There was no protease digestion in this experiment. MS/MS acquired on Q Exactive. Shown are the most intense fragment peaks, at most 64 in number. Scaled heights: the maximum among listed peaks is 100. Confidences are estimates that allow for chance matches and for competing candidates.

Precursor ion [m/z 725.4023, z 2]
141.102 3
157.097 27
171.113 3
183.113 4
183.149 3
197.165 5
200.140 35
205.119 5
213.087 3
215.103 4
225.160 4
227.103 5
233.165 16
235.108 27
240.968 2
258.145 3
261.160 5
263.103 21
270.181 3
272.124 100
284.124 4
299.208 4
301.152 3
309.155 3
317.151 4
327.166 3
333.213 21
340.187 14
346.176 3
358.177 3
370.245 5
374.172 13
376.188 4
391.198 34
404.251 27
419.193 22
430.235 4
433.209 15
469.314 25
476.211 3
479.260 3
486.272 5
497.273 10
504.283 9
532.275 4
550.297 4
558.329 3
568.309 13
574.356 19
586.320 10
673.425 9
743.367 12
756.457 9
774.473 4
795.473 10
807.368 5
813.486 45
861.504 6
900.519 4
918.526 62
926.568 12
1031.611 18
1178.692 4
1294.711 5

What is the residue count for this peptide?
It contains 15 residues.

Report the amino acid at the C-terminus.
Serine, written S.

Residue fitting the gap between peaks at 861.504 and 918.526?
Gap: 57.022 | Match: glycine (G) | Residue mass: 57.021

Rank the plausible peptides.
{"GVDFIGSTVGLAKVS": "99%"}

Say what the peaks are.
{"205.119": "y2", "333.213": "y3", "404.251": "y4", "574.356": "y6", "673.425": "y7", "774.473": "y8", "861.504": "y9", "918.526": "y10", "1031.611": "y11", "157.097": "b2", "272.124": "b3", "419.193": "b4", "532.275": "b5", "756.457": "y8-H2O", "900.519": "y10-H2O", "391.198": "a4", "504.283": "a5", "171.113": "internal IG", "200.140": "internal AK", "215.103": "internal VD", "233.165": "internal FI-CO", "235.108": "internal DF-CO", "258.145": "internal IGS", "261.160": "internal FI", "263.103": "internal DF", "270.181": "internal VGL", "299.208": "internal AKV", "370.245": "internal GLAK", "376.188": "internal DFI", "433.209": "internal DFIG"}

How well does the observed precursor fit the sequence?
The expected m/z is 725.4010, making the error +1.8 ppm.